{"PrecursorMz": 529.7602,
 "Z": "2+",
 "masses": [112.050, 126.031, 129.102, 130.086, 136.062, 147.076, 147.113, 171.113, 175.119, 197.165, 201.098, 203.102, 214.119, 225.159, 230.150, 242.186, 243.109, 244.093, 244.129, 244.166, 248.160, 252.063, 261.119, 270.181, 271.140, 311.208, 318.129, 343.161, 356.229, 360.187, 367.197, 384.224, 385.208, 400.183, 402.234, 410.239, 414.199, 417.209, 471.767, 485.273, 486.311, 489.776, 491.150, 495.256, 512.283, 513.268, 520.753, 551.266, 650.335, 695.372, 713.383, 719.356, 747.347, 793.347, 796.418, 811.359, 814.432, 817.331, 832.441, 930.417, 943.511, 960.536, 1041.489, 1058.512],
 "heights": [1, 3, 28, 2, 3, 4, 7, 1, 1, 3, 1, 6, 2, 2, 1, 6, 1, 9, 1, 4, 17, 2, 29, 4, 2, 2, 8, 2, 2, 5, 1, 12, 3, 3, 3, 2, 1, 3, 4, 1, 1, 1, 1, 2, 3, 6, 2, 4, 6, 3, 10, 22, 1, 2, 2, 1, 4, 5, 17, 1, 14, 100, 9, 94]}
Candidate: KIS(ph)VSSETK, 0.99
PTMs: phosphorylation on S3
Calculated mass: 1057.5057 Da
Precursor mass error: +0.2 ppm
Intensity explained: 47%
Bonds covered: 6 of 8
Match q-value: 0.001
Protein: Gelsolin-like domain-containing protein (A0A913YQK6)
Measured neutral mass: 1057.506 Da
Order taken from the database: S5-E7
Fragment annotation: 147.113: y1; 248.160: y2; 551.266: y5; 650.335: y6; 817.331: y7; 930.417: y8; 242.186: b2; 811.359: b7; 129.102: y1-H2O; 130.086: y1-NH3; 230.150: y2-H2O; 719.356: y7-H3PO4; 832.441: y8-H3PO4; 225.159: b2-NH3; 311.208: b3-H3PO4; 713.383: b7-H3PO4; 793.347: b7-H2O; 814.432: b8-H3PO4; 520.753: precursor-H2O^2; 1058.512: precursor; 318.129: int. SET

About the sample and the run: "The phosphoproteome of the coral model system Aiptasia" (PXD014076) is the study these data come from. Material from Exaiptasia diaphana was analysed. The sample: material: whole anemones; extract: TiO2 phosphopeptide enrichment after high pH fractionation. Digestion enzyme: trypsin. Fragment m/z values are singly charged equivalents where a charge could be assigned, and as recorded otherwise.